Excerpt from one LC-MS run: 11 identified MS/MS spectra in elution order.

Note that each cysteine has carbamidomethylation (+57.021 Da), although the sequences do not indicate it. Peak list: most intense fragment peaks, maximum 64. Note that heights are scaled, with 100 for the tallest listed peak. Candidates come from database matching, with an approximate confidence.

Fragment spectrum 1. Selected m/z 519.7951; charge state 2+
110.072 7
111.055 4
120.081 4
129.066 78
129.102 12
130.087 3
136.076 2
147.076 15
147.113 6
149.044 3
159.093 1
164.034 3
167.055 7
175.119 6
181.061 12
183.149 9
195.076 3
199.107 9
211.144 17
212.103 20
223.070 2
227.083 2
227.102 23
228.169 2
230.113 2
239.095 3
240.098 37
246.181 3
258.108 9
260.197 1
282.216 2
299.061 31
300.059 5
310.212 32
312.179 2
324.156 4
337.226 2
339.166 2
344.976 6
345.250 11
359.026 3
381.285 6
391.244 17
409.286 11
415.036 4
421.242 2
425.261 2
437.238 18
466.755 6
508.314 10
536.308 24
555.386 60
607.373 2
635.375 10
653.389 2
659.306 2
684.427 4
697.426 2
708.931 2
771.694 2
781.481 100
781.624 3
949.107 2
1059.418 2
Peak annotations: y1 = 147.113; y2 = 246.181; y3 = 345.250; y5 = 555.386; y6 = 684.427; y7 = 781.481; y7++ = 391.244; b2 = 258.108; y1-H2O = 129.102; y1-NH3 = 130.087; y2-H2O = 228.169; b2-H2O = 240.098; a2 = 230.113; int. PLV = 310.212; int. PEP = 324.156; int. PEPL = 437.238; int. PEPLV = 536.308; int. PEPLVV = 635.375
Hits:
  (+42.01)-SQPEPLVVK, probability 99%
Intensity explained: 51%

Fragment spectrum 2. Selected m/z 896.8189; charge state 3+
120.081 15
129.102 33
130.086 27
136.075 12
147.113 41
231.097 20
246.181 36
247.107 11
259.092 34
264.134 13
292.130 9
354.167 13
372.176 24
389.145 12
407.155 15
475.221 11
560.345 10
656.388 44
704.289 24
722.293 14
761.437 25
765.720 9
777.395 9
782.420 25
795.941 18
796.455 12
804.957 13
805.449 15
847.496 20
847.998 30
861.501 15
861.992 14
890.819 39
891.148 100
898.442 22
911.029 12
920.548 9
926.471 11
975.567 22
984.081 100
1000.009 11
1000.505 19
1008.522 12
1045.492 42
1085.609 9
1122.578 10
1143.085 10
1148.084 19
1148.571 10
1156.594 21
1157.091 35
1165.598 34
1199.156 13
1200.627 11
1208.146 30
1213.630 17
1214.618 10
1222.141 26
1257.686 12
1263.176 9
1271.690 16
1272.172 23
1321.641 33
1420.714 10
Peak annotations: y1 = 147.113; y2 = 246.181; y6 = 560.345; y18++ = 984.081; y21+++ = 761.437; y22++ = 1199.156; b2 = 292.130; b3 = 407.155; b6 = 722.293; b17++ = 1008.522; b21++ = 1165.598; b22++ = 1222.141; b23++ = 1271.690; y1-H2O = 129.102; y1-NH3 = 130.086; y7-NH3 = 656.388; y18-NH3++ = 975.567; y23-NH3++ = 1272.172; b3-H2O = 389.145; b6-H2O = 704.289; b13-NH3++ = 777.395; b16-NH3++ = 926.471; b17-NH3++ = 1000.009; b21-H2O++ = 1156.594; b21-NH3++ = 1157.091; b22-NH3++ = 1213.630; b23-NH3++ = 1263.176; a2 = 264.134; p-H2O+++ = 890.819; p-NH3+++ = 891.148; imm F = 120.081; imm Y = 136.075; b17-NH3++ M+1 = 1000.505
Hits:
  QYDISDPQRPRLTGQLFLGGSIVK, probability 90%
Intensity explained: 61%

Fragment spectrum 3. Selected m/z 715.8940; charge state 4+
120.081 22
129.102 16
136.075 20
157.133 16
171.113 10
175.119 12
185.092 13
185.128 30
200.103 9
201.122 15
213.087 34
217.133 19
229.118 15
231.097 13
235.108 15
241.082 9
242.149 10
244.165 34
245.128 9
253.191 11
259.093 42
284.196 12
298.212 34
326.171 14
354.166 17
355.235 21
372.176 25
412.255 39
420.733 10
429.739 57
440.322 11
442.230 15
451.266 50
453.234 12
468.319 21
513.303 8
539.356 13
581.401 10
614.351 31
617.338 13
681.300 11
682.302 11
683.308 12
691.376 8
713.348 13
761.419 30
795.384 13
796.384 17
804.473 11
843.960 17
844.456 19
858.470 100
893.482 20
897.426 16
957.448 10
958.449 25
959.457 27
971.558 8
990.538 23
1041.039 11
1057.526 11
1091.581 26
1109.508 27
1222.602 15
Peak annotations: y2 = 244.165; y4 = 412.255; y5 = 513.303; y6 = 614.351; y7 = 761.419; y8 = 858.470; y8++ = 429.739; y9 = 971.558; b2 = 185.128; b3 = 298.212; b5 = 468.319; b6 = 581.401; y1-H2O = 129.102; y8-H2O++ = 420.733; a2 = 157.133; a5 = 440.322; int. GLA = 242.149; int. LLG = 284.196; int. PDL = 326.171; int. ALLG = 355.235; int. PSEK = 442.230; imm F = 120.081
Hits:
  LALLGLAQPSEKPSSPSPDLPFTTPAPK as its M+1 isotope, probability 90%
Intensity explained: 43%

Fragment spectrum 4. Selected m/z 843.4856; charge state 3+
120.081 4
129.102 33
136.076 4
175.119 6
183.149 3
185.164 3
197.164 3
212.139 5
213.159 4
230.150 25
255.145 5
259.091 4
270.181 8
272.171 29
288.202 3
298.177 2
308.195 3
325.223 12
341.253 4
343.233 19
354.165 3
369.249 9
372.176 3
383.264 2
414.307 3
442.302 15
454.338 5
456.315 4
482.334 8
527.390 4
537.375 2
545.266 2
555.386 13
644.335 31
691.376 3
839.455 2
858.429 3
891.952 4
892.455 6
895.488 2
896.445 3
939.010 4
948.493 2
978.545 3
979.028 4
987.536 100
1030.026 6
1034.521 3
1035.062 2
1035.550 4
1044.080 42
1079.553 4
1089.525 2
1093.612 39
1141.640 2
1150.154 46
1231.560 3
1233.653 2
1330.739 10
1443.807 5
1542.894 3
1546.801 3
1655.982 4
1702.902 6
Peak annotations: y1 = 175.119; y2 = 272.171; y5 = 545.266; y6 = 644.335; y8 = 858.429; y11 = 1233.653; y16++ = 895.488; y17++ = 939.010; y18++ = 987.536; y19++ = 1044.080; y20++ = 1093.612; y21++ = 1150.154; b2 = 230.150; b3 = 343.233; b4 = 442.302; b5 = 555.386; y2-NH3 = 255.145; y18-NH3++ = 979.028; y19-H2O++ = 1035.062; y21-NH3++ = 1141.640; b2-H2O = 212.139; b3-H2O = 325.223; b5-H2O = 537.375; a4 = 414.307; a5 = 527.390; int. LV-CO = 185.164; int. LV = 213.159; int. LPS = 298.177; int. KLV = 341.253; int. KLVL = 454.338; imm Y = 136.076
Hits:
  TKLVLPSLISSRIYVVDVGSEPR, probability 99%
Intensity explained: 73%

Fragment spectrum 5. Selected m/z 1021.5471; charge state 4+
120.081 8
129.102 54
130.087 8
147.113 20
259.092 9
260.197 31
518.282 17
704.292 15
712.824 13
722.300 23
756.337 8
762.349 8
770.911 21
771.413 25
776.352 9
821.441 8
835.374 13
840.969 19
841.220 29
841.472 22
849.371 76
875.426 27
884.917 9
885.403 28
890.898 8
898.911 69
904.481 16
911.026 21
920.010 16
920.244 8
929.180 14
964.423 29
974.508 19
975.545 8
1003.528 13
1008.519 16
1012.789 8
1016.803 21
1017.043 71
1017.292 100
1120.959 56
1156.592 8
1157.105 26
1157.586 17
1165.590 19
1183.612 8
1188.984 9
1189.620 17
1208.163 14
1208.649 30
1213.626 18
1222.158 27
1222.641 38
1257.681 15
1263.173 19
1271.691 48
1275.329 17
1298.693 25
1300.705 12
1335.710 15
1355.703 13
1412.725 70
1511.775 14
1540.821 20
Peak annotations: y1 = 147.113; y2 = 260.197; y4 = 518.282; y6 = 762.349; y7 = 875.426; y8 = 974.508; y11 = 1298.693; y12 = 1355.703; y13 = 1412.725; y14 = 1540.821; y14++ = 770.911; y31+++ = 1120.959; b6 = 722.300; b17++ = 1008.519; b21++ = 1165.590; b22++ = 1222.158; b23++ = 1271.691; b24++ = 1335.710; b33+++ = 1188.984; y1-H2O = 129.102; y1-NH3 = 130.087; y10-H2O = 1183.612; b6-H2O = 704.292; b21-H2O++ = 1156.592; b21-NH3++ = 1157.105; b22-NH3++ = 1213.626; b23-NH3++ = 1263.173; p-H2O++++ = 1016.803; p-NH3++++ = 1017.043; int. EE = 259.092; imm F = 120.081; y14++ M+1 = 771.413; p-NH3++++ M+1 = 1017.292
Hits:
  QYDISDPQRPRLTGQLFLGGSIVKGGPVQVLEDEELK as its M+1 isotope, probability 90%
Intensity explained: 59%

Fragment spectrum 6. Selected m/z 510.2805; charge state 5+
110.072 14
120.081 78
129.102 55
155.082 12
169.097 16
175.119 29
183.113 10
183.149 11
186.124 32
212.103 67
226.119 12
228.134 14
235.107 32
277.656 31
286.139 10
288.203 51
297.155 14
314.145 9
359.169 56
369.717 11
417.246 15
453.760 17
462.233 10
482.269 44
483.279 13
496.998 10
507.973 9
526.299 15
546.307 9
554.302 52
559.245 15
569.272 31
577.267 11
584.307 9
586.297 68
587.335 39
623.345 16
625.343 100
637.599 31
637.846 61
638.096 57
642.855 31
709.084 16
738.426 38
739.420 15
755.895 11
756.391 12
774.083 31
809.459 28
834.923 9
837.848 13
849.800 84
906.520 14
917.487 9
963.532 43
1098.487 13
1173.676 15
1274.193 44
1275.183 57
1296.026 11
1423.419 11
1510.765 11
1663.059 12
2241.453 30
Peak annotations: y1 = 175.119; y2 = 288.203; y3 = 417.246; y4 = 554.302; y4++ = 277.656; y5 = 625.343; y6 = 738.426; y6++ = 369.717; y7 = 809.459; y8 = 906.520; y8++ = 453.760; y9 = 963.532; y9++ = 482.269; y11 = 1173.676; y11++ = 587.335; y21+++ = 774.083; b2 = 228.134; b5 = 586.297; b11++ = 623.345; y12-H2O++ = 642.855; b5-NH3 = 569.272; p++++ = 637.599; p+++ = 849.800; p++ = 1274.193; int. GP = 155.082; int. PA = 169.097; int. GK = 186.124; int. NP = 212.103; int. GPA = 226.119; int. PNF = 359.169; int. FGKE = 462.233; imm H = 110.072; imm F = 120.081; p++++ M+1 = 637.846; p++++ M+2 = 638.096
Hits:
  LNPNFLVDFGKEPLGPALAHELR, probability 99%
Intensity explained: 74%

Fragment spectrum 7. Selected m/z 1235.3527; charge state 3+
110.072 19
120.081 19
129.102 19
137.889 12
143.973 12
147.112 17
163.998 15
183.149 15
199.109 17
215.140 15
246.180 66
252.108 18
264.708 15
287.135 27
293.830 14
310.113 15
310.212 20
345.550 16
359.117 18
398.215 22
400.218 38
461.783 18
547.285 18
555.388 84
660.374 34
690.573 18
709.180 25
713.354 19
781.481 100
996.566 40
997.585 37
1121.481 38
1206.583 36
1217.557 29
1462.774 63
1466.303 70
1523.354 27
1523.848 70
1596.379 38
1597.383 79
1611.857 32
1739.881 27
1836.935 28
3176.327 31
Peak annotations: y1 = 147.112; y2 = 246.180; y5 = 555.388; y7 = 781.481; y9 = 996.566; y15 = 1739.881; y28++ = 1466.303; y30++ = 1596.379; b2 = 215.140; b4 = 400.218; b6 = 660.374; y1-H2O = 129.102; int. TGQ = 287.135; int. PLV = 310.212; imm F = 120.081
Hits:
  LTGQLFLGGSIVKGGPVQVLEDEELKSQPEPLVVK, probability 90%
Intensity explained: 44%

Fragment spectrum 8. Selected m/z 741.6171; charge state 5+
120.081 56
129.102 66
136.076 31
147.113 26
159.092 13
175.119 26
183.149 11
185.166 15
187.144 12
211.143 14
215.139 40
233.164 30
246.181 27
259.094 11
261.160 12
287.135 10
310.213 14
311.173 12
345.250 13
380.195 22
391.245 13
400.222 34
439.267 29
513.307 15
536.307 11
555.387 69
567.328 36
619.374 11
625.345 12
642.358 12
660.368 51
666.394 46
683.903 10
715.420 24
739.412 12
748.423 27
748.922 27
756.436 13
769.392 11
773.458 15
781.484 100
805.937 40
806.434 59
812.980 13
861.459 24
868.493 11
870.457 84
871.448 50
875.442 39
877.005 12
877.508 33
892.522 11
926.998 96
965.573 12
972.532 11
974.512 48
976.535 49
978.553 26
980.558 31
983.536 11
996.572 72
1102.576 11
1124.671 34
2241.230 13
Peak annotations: y1 = 147.113; y2 = 246.181; y3 = 345.250; y5 = 555.387; y7 = 781.484; y7++ = 391.245; y9 = 996.572; y10 = 1124.671; y11++ = 619.374; y12++ = 683.903; y13++ = 748.423; y14++ = 805.937; y15++ = 870.457; y16++ = 926.998; y17++ = 976.535; b2 = 215.139; b4 = 400.222; b5 = 513.307; b6 = 660.368; b7 = 773.458; b17++ = 812.980; b18++ = 877.005; y1-H2O = 129.102; y8-NH3 = 892.522; y13-H2O++ = 739.412; y15-H2O++ = 861.459; b6-H2O = 642.358; b7-NH3 = 756.436; b18-NH3++ = 868.493; a2 = 187.144; int. PL-CO = 183.149; int. PL = 211.143; int. LF-CO = 233.164; int. EE = 259.094; int. LF = 261.160; int. TGQ = 287.135; int. PLV = 310.213; int. GGPV = 311.173; int. PEPLV = 536.307; imm F = 120.081; y13++ M+1 = 748.922; y14++ M+1 = 806.434
Hits:
  LTGQLFLGGSIVKGGPVQVLEDEELKSQPEPLVVK, probability 99%
Intensity explained: 70%

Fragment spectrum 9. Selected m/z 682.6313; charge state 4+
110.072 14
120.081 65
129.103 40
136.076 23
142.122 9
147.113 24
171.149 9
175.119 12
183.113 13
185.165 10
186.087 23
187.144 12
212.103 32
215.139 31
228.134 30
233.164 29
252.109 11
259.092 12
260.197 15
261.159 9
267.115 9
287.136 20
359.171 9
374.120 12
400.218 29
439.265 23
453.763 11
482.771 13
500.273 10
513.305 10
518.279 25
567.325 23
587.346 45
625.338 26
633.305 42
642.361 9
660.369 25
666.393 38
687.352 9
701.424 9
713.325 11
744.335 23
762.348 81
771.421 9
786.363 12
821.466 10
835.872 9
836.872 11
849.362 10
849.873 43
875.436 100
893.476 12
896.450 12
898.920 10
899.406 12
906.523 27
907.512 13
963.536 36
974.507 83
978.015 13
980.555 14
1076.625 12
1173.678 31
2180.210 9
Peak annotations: y1 = 147.113; y2 = 260.197; y4 = 518.279; y5 = 633.305; y6 = 762.348; y7 = 875.436; y8 = 974.507; b2 = 215.139; b4 = 400.218; b5 = 513.305; b6 = 660.369; y1-H2O = 129.103; y4-H2O = 500.273; y6-H2O = 744.335; b6-H2O = 642.361; a2 = 187.144; int. GQ = 186.087; int. GGP = 212.103; int. VQ = 228.134; int. LF-CO = 233.164; int. EE = 259.092; int. LF = 261.159; int. TGQ = 287.136; int. EDE = 374.120; imm F = 120.081
Hits:
  LTGQLFLGGSIVKGGPVQVLEDEELK as its M+1 isotope, probability 90%
Intensity explained: 56%

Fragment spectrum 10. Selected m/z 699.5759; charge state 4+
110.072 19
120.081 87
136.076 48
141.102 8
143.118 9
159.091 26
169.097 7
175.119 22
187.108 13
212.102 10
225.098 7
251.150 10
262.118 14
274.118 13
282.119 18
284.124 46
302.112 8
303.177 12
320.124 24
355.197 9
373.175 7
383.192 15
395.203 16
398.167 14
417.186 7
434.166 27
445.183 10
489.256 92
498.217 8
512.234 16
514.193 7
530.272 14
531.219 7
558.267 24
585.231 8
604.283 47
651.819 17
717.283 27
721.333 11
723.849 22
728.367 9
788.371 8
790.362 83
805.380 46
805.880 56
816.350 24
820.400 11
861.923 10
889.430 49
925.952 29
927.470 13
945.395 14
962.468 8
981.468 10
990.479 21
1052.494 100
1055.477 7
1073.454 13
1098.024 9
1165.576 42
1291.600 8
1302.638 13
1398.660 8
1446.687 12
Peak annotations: y1 = 175.119; y2 = 303.177; y3 = 489.256; y4 = 604.283; y5 = 790.362; y6 = 889.430; y7 = 1052.494; y8 = 1165.576; y9 = 1302.638; y9++ = 651.819; y11 = 1446.687; y11++ = 723.849; y12++ = 805.380; y13++ = 861.923; y15++ = 925.952; y16++ = 990.479; b3 = 320.124; b4 = 434.166; b5 = 531.219; b7 = 717.283; b8 = 816.350; b9 = 945.395; b11 = 1073.454; y16-H2O++ = 981.468; b3-H2O = 302.112; b5-NH3 = 514.193; b6-NH3 = 585.231; int. PA-CO = 141.102; int. PA = 169.097; int. NP = 212.102; int. SH = 225.098; int. HL = 251.150; int. FN = 262.118; int. GSH = 282.119; int. PAD = 284.124; int. PADV = 383.192; int. GSHL = 395.203; int. NPAD = 398.167; int. YGSH = 445.183; int. PADVE = 512.234; imm H = 110.072; imm F = 120.081; imm Y = 136.076; imm W = 159.091; y12++ M+1 = 805.880
Hits:
  DGFNPADVEAGLYGSHLYVWDWQR, probability 99%
Intensity explained: 86%

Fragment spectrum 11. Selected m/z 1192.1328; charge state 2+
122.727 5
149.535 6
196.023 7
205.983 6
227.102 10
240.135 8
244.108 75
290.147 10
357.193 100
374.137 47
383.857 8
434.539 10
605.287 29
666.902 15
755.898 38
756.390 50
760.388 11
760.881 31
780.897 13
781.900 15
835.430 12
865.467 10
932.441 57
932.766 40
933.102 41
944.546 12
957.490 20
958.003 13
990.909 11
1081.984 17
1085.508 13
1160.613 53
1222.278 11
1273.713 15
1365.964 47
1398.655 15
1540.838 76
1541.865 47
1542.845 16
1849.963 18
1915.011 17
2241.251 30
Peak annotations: y2 = 290.147; y5 = 605.287; y8 = 944.546; y10 = 1160.613; y11 = 1273.713; y14 = 1540.838; y17++ = 957.490; b2 = 244.108; b3 = 357.193; y15-H2O++ = 835.430; int. PEM(+15.99) = 374.137
Hits:
  GWLLPEM(+15.99)PGLITDILLSLDDR, probability 90%
Intensity explained: 42%

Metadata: The biological source of the sample is Homo sapiens. Cleavage enzyme: trypsin. Acquired with HCD fragmentation.